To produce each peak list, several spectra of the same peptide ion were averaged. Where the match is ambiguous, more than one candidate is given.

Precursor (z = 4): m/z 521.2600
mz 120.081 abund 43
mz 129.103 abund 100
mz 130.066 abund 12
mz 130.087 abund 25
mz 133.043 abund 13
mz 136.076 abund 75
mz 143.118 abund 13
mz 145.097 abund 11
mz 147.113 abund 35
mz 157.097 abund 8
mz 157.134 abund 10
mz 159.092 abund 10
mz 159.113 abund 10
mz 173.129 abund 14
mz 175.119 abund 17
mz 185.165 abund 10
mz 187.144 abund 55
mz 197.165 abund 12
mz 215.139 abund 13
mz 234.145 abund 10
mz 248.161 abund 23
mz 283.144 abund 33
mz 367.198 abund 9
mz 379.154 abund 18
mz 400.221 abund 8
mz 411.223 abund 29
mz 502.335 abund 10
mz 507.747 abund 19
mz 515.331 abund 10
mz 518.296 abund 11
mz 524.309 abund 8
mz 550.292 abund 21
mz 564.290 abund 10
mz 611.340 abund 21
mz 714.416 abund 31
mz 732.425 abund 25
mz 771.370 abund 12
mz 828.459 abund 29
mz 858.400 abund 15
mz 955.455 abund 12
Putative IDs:
1. KISVM[Oxidation]GHGMGIPSC[Carbamidomethyl]SIYTK, 50%
2. KISVMGHGM[Oxidation]GIPSC[Carbamidomethyl]SIYTK, 50%
From protein: Purine nucleoside phosphorylase DeoD-type (deoD, P0ABP8); Position in protein: 57-75; Organism: Escherichia coli
Fragment assignments for the first candidate: 147.113: y1 +K, 248.161: y2 +T, 411.223: y3 +Y, 524.309: y4 +I, 611.340: y5 +S, 771.370: y6 +C[Carbamidomethyl], 858.400: y7 +S, 955.455: y8 +P, 507.747: b10++, 564.290: b11++ +I, 129.103: y1-H2O, 130.087: y1-NH3, 133.043: C(cam) immonium, 136.076: Y immonium

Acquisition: Derived from Escherichia coli. Frag. method: HCD.